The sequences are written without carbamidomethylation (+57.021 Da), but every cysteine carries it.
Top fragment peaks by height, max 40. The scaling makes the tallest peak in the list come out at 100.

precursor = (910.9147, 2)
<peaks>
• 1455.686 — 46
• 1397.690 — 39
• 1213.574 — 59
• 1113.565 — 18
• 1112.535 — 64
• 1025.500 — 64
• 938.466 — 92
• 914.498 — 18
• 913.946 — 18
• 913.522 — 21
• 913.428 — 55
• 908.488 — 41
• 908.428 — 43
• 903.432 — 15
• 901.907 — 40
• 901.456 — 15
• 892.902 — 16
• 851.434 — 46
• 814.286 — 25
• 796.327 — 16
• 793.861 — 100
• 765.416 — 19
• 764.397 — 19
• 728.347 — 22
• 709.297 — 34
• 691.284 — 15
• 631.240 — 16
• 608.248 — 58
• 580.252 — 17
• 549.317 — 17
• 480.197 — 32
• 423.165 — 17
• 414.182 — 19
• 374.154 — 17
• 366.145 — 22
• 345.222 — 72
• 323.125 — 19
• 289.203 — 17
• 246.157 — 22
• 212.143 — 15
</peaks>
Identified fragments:
246.16	y2 +AR
345.22	y3 +V
549.32	y5 +GF
764.40	y7 +SQ
851.43	y8 +S
938.47	y9 +S
1025.50	y10 +S
1112.54	y11 +S
1213.57	y12 +T
1455.69	y15 +GGQ
728.35	y15++
793.86	y16++ +M
366.15	b3 +AYM
423.17	b4 +G
480.20	b5 +G
608.25	b6 +Q
709.30	b7 +T
796.33	b8 +S
691.28	b7-H2O
580.25	a6
901.91	precursor-H2O++
Leading candidate: AYMGGQTSSSSSQGFVAR (99%)
PTMs: none; Molecular formula: C75H117N23O28S; Monoisotopic mass: 1819.8159 Da; Explained intensity: 66%; Backbone bonds with an ion: 13 of 17; Order not shown by the fragments: A1-Y2, S12-Q13, G14-F15, A17-R18

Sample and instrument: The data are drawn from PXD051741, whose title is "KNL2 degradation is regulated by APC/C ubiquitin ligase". The sample material stems from Arabidopsis thaliana. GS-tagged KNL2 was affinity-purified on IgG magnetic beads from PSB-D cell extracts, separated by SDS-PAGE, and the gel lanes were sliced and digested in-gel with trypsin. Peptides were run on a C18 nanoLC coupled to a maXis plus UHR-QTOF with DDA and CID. Experimental condition: extract: IgG bead affinity purification, in-gel tryptic digest. The protease used was trypsin. The peptides were measured on maXis.